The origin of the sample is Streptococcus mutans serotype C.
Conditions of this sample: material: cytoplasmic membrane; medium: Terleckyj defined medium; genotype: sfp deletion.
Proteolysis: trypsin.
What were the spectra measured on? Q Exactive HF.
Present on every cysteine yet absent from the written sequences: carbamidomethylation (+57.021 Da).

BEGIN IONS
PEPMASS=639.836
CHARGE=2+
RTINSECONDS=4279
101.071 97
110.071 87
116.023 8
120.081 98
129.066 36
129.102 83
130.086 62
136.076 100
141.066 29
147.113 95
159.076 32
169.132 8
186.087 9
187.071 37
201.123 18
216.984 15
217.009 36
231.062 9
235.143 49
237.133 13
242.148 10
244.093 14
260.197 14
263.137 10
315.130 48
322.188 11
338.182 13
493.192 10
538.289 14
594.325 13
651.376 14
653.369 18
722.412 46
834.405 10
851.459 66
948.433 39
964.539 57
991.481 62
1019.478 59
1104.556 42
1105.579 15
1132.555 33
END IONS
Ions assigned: no ion series assigned
Rank 1: unknown
Observed mass: 1277.657 Da